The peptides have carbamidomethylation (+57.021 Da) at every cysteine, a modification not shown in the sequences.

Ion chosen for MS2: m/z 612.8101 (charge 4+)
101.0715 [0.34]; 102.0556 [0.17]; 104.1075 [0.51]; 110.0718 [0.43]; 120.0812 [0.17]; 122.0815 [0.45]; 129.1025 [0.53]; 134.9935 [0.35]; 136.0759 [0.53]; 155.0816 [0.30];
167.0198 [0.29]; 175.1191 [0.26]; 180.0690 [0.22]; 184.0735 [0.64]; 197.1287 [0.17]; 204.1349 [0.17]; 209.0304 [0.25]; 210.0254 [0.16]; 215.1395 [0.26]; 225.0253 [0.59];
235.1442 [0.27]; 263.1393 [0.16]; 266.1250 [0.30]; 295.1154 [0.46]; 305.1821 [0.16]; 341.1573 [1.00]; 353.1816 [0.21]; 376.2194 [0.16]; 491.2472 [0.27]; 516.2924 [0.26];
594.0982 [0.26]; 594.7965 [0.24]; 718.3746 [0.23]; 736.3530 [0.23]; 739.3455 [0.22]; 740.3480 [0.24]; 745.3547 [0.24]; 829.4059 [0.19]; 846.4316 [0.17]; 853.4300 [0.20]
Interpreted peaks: 204.13 -> y2 | 305.18 -> y3 | 376.22 -> y4 | 491.25 -> y5 | 718.37 -> y7 | 846.43 -> y8 | 266.13 -> b2 | 745.35 -> b14²⁺ | 129.10 -> y1-H2O | 829.41 -> y8-NH3 | 736.35 -> b14-H2O²⁺ | 101.07 -> Imm-Q | 102.06 -> Imm-E | 110.07 -> Imm-H
Possible peptides:
- HQAIEAEVTAHSNTLQNLDATGK 0.90
Calculated mass: 2447.2041 Da | Order not shown by the fragments: H1-Q2, A3-T14, N17-L18, G22-K23

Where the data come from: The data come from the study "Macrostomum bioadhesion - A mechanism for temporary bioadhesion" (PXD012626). The sample was taken from Macrostomum lignano. Sample details: strain: DV1. The protease used was trypsin. Precursors were fragmented using HCD; instrument: Q Exactive.